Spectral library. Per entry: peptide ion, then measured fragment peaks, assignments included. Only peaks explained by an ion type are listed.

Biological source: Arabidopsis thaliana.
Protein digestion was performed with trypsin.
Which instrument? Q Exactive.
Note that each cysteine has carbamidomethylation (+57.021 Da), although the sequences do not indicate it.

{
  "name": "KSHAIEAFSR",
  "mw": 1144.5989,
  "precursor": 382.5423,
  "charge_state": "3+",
  "mz": [609.303, 480.259, 409.222, 120.082, 175.120, 262.153, 591.292, 407.206, 424.233, 245.126, 296.137, 225.100, 158.093, 336.168, 353.196, 209.105, 392.196, 793.425, 722.386, 157.134, 406.222, 520.289, 322.190, 201.088, 391.211, 177.102, 205.115, 235.109, 537.323, 207.114, 173.093, 463.233, 278.125, 212.620, 462.247, 185.129, 333.684, 183.078, 204.106, 388.213],
  "ab": [100, 91, 60, 56, 51, 44, 39, 33, 32, 25, 24, 23, 20, 18, 17, 17, 13, 13, 12, 12, 10, 9, 7, 7, 6, 6, 6, 6, 6, 5, 5, 5, 5, 5, 5, 5, 4, 4, 4, 4],
  "assignment": ["y5", "y4", "y3", "immonium F", "y1", "y2", "y5-H2O", "b4-NH3", "b4", "y2-NH3", "internal SHA", "internal SH", "y1-NH3", "b3-NH3", "b3", "internal HA", "y3-NH3", "y7", "y6", "internal AI-CO", "b4-H2O", "b5-NH3", "internal HAI", "internal EA", "y3-H2O", "b3²⁺", "y3²⁺", "internal FS", "b5", "internal FS-CO", "internal EA-CO", "y4-NH3", "internal SHA-H2O", "b4²⁺", "y4-H2O", "internal AI", "b6²⁺", "internal EA-H2O", "b4-NH3²⁺", "y7-H2O²⁺"]
}
Match confidence: 0.99

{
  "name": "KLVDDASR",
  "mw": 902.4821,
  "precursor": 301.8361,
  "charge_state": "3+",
  "mz": [262.152, 175.120, 333.190, 158.093, 341.257, 456.285, 571.312, 323.247, 242.187, 245.125, 448.217, 430.208, 315.178, 224.176, 185.166, 244.141, 225.161, 545.233, 159.077, 313.262, 231.062, 215.103, 213.160, 443.216, 214.192, 438.274, 203.067, 554.289, 324.233, 543.315],
  "ab": [100, 48, 34, 21, 16, 13, 13, 12, 12, 12, 11, 9, 8, 7, 7, 6, 6, 5, 4, 4, 3, 3, 2, 2, 2, 2, 2, 2, 2, 1],
  "assignment": ["y2", "y1", "y3", "y1-NH3", "b3", "b4", "b5", "b3-H2O", "b2", "y2-NH3", "y4", "y4-H2O", "y3-H2O", "b2-H2O", "internal LV-CO", "y2-H2O", "b2-NH3", "y5-H2O", "internal AS", "a3", "internal DD", "internal VD", "internal LV", "internal LVDD", "a2", "b4-H2O", "internal DD-CO", "b5-NH3", "b3-NH3", "a5"]
}
Match confidence: 0.99

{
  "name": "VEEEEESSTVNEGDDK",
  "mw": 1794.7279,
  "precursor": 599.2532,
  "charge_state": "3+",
  "mz": [677.277, 201.125, 229.120, 241.083, 776.349, 259.094, 434.191, 262.141, 129.103, 563.235, 388.136, 147.114, 660.253, 877.389, 370.126, 616.246, 244.094, 130.087, 964.421, 358.161, 487.207, 745.292, 231.098, 545.220, 517.181, 377.171, 832.324, 759.330, 340.154, 216.099],
  "ab": [100, 52, 45, 43, 38, 38, 37, 34, 28, 27, 25, 24, 24, 22, 21, 17, 15, 15, 14, 13, 11, 11, 11, 10, 10, 8, 7, 7, 7, 7],
  "assignment": ["y6", "a2", "b2", "internal EE-H2O", "y7", "internal EE", "y4", "y2", "y1-H2O", "y5", "internal EEE", "y1", "y6-NH3", "y8", "internal EEE-H2O", "b5", "internal NE", "y1-NH3", "y9", "b3", "b4", "b6", "internal EE-CO", "y5-H2O", "internal EEEE", "y3", "b7", "y7-NH3", "b3-H2O", "internal NE-CO"]
}
Match confidence: 0.99

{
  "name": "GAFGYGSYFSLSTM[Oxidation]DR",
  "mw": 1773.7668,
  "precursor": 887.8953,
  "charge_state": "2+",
  "mz": [120.082, 1215.571, 1279.563, 825.381, 972.446, 136.077, 908.453, 175.120, 761.383, 625.268, 1135.521, 333.156, 278.114, 561.265, 738.345, 1222.536, 276.135, 879.380, 193.097, 622.265, 538.230, 205.098, 221.093, 219.114, 290.148, 305.162, 1499.633, 437.182],
  "ab": [100, 87, 59, 55, 52, 51, 50, 45, 42, 38, 33, 27, 23, 23, 19, 17, 16, 14, 9, 9, 8, 8, 7, 7, 7, 7, 6, 6],
  "assignment": ["immonium F", "y11-CH4SO", "y11", "y7", "y8", "immonium Y", "y8-CH4SO", "y1", "y7-CH4SO", "y5", "y9", "b4", "internal GYG", "y5-CH4SO", "y6", "y10", "b3", "prec-NH3²⁺", "internal GY-CO", "b7-H2O", "y4", "internal FG", "internal GY", "internal AF", "y2", "a4", "y13", "y3"]
}
Match confidence: 0.99

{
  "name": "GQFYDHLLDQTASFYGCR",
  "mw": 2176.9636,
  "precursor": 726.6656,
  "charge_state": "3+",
  "mz": [789.338, 555.238, 860.377, 186.088, 120.082, 702.307, 392.173, 961.424, 169.062, 136.076, 1089.499, 175.120, 974.481, 1204.518, 375.146, 416.161, 1317.599, 244.092, 207.114, 563.224, 158.094, 235.108, 333.156, 253.094, 748.314, 538.207, 479.267, 529.241, 366.178, 251.151, 1217.560, 842.368],
  "ab": [100, 59, 49, 46, 41, 34, 31, 26, 26, 25, 23, 20, 14, 11, 10, 9, 9, 9, 9, 8, 8, 8, 8, 7, 7, 7, 7, 6, 6, 6, 5, 5],
  "assignment": ["y6", "y4", "y7", "b2", "immonium F", "y5", "y3", "y8", "b2-NH3", "immonium Y", "b9", "y1", "b8", "y10", "y3-NH3", "internal YDH", "y11", "internal DQ", "internal SF-CO", "internal FYDH", "a2", "internal SF", "b3", "internal DH", "b6", "y4-NH3", "internal DHLL", "internal YDHL", "internal DHL", "internal HL", "b10", "y7-H2O"]
}
Match confidence: 0.99